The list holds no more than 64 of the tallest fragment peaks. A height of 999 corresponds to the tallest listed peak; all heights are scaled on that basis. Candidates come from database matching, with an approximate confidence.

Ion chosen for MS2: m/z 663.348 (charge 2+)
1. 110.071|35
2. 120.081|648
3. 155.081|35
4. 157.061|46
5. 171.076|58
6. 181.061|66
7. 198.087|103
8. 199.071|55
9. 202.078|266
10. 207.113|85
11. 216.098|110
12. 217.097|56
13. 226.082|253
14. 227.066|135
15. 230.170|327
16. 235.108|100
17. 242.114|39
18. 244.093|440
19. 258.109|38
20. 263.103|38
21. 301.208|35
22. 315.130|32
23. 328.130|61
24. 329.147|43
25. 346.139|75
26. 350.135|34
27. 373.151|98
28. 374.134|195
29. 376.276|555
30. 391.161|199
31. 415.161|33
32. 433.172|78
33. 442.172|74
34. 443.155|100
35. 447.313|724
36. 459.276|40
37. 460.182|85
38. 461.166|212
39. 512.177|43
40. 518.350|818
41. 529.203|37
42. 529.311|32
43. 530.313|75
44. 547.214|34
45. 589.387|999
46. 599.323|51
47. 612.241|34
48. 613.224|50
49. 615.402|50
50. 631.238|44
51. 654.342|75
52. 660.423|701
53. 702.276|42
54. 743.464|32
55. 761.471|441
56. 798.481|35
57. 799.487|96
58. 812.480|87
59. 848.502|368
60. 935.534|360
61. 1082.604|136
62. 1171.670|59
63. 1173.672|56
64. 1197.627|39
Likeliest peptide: QDFSSTAAAAK[TMT6plex]
How sure: very high, 99%
Modifications: a TMT 6/10/11-plex tag on K11
Chemical formula: C54[13C]4H93N14[15N]O20
Calculated mass: 1324.6826 Da
Matched intensity: 80%
Precursor neutral mass: 1324.681 Da
Annotated peaks: imm(F) 120.081, FS-CO internal 207.113, a2 216.098, FS-H2O internal 217.097, b2-H2O 226.082, b2-NH3 227.066, cleaved tag 230.170, FS internal 235.108, b2 244.093, DF internal 263.103, DFS internal 350.135, b3-H2O 373.151, b3-NH3 374.134, y1 376.276, b3 391.161, y2 447.313, b4-H2O 460.182, b4-NH3 461.166, y3 518.350, b5-H2O 547.214, y4 589.387, y10++ 599.323, p-H2O++ 654.342, y5 660.423, y6-H2O 743.464, y6 761.471, y7 848.502, y8 935.534, y9 1082.604, y10 1197.627

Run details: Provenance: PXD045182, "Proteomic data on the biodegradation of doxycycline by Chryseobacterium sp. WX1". Derived from Chryseobacterium sp. P567. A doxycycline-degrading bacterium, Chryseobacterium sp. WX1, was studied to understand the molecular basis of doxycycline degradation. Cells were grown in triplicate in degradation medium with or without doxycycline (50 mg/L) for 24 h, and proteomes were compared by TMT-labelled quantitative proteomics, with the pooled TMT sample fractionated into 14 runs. Recorded for this sample: strain: WX1; material: cells; time: 24 h; medium: doxycycline degradation medium. enzyme=trypsin. These are HCD spectra acquired on Orbitrap Exploris 480.